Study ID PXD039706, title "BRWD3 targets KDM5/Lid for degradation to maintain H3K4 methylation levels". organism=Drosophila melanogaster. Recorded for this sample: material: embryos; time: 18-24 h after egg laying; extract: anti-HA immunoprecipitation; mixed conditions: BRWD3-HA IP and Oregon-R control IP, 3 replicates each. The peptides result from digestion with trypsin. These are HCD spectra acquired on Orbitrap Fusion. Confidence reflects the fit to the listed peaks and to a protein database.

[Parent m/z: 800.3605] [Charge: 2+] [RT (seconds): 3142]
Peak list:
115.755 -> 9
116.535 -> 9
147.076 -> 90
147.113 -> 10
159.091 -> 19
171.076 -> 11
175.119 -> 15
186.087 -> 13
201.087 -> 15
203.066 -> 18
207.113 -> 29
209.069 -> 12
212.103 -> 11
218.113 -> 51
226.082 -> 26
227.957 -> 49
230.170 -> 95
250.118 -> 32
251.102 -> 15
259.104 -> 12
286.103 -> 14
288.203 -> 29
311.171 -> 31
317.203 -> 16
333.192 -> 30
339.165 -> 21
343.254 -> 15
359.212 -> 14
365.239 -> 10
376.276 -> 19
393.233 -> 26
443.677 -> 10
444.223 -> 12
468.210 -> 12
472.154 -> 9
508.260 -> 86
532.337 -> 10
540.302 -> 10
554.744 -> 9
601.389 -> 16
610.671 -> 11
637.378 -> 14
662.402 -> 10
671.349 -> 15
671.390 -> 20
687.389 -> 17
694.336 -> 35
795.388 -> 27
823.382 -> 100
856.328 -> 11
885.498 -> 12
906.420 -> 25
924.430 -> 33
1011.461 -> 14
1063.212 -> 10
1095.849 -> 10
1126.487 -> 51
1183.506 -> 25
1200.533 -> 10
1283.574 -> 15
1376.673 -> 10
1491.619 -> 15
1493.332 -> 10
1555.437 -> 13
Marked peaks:
147.076	y_1 +Q
218.113	y_2 +A
393.233	b_1 +[+229.1629]-Y
508.260	b_2 +D
694.336	b_3 +W
823.382	b_4 +E
924.430	b_5 +T
1011.461	b_6 +S
1126.487	b_7 +D
1183.506	b_8 +G
201.087	y_2-NH3
906.420	b_5-H2O
365.239	a_1
795.388	a_4
159.091	Imm-W
230.170	intact tag
Candidates:
* [+229.1629]-YDWETSDGQAAQ	confident
Formula: C66[13C]4H99N16[15N]O26
Precursor mass error: +0.8 ppm
Explained intensity: 48%
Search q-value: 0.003
Order not shown by the fragments: Q9-A10